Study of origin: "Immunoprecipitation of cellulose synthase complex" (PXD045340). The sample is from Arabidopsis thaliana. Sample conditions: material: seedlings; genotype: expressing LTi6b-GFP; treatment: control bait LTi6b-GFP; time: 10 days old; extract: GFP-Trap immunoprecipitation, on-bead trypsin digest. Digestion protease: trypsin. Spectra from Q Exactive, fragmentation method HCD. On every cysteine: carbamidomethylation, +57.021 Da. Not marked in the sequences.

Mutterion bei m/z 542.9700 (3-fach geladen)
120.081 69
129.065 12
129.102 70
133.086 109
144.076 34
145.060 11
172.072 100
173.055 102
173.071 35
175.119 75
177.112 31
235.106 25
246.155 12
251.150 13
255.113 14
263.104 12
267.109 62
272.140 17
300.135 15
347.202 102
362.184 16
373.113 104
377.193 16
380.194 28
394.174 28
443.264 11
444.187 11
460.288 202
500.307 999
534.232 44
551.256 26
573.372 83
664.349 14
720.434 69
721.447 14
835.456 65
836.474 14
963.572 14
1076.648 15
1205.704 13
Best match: (carb)-QIHEIKDFLLTAR
ID confidence: moderate
Fragment assignments:
| m/z | ion |
|---|---|
| 175.119 | y1 |
| 246.155 | y2 |
| 347.202 | y3 |
| 460.288 | y4 |
| 573.372 | y5 |
| 720.434 | y6 |
| 835.456 | y7 |
| 963.572 | y8 |
| 1076.648 | y9 |
| 1205.704 | y10 |
| 172.072 | b1 |
| 551.256 | b4 |
| 664.349 | b5 |
| 443.264 | y4-NH3 |
| 534.232 | b4-NH3 |
| 144.076 | a1 |
| 362.184 | int IHE-H2O |
| 380.194 | int IHE |
| 120.081 | immonium F |